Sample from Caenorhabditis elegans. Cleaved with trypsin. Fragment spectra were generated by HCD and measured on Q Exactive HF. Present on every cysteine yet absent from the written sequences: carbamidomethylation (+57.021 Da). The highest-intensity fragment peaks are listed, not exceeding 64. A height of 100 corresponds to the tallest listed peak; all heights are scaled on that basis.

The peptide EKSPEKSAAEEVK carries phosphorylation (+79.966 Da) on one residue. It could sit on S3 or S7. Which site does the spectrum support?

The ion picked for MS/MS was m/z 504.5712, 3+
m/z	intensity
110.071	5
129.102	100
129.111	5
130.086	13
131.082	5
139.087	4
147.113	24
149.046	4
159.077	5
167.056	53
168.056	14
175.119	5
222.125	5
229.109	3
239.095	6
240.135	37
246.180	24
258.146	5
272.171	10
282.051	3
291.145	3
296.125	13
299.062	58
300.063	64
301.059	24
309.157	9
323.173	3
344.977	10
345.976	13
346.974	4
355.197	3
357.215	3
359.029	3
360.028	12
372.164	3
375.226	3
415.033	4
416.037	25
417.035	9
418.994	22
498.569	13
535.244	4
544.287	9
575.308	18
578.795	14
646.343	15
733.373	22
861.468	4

y10²⁺ at 544.287, y7 at 733.373 and y8 at 861.468 can be matched with the modification on S3, but not with it on S7. Assigned site S3: EKS[Phospho]PEKSAAEEVK.

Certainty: 0.99
Annotation: 129.102 y1-H2O; 240.135 b2-H2O; 246.180 y2; 147.113 y1; 733.373 y7; 575.308 y5; 646.343 y6; 578.795 y11-H3PO4²⁺; 130.086 y1-NH3; 498.569 precursor-H2O³⁺; 544.287 y10²⁺; 258.146 b2; 861.468 y8; 357.215 y3-H2O; 375.226 y3; 355.197 internal PEK